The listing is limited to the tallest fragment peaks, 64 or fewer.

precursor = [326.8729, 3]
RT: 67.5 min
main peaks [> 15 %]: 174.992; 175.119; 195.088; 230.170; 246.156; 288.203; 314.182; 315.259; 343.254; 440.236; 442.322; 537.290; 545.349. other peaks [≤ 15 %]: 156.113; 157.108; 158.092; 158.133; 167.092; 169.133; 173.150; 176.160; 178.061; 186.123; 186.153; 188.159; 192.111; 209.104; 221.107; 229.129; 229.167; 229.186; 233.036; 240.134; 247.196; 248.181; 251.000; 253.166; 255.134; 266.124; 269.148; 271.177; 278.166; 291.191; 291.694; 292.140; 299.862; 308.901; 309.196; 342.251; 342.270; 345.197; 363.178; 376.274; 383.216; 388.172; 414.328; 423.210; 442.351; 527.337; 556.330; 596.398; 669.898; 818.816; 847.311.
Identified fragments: 175.12 y1 | 246.16 y2 | 383.22 y3 | 192.11 y3^2+ | 440.24 y4 | 537.29 y5 | 269.15 y5^2+ | 343.25 b1 | 442.32 b2 | 596.40 b4 | 157.11 y1-H2O | 158.09 y1-NH3 | 229.13 y2-NH3 | 423.21 y4-NH3 | 315.26 a1 | 414.33 a2 | 167.09 internal-GH-CO | 195.09 internal-GH | 209.10 internal-HA | 266.12 internal-GHA | 292.14 internal-PGH | 363.18 internal-PGHA | 230.17 whole tag
Likeliest peptide: (tmt)-IVPGHAR (0.99)
Mods: a TMT 6/10/11-plex tag on the N-terminus
Calculated mass: 977.5973 Da
Precursor mass error: -0.5 ppm
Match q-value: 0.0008
Protein: Semaphorin-4C (SEMA4C, Q9C0C4)
Protein positions: 745-751
Taxon: Homo sapiens
Stretches of unproven order: none

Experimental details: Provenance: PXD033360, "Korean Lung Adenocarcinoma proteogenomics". Sample from Homo sapiens. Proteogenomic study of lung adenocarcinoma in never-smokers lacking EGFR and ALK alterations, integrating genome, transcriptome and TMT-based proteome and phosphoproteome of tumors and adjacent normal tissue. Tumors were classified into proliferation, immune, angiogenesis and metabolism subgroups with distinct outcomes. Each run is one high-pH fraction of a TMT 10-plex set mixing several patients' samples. The sample: material: lung tissue; clinical group: never-smoker lung adenocarcinoma without EGFR or ALK alteration; extract: tryptic peptides, high-pH reversed-phase fraction, global proteome; fraction: 5. Cleaved with trypsin. The measurements used Q Exactive as the mass spectrometer and HCD for fragmentation.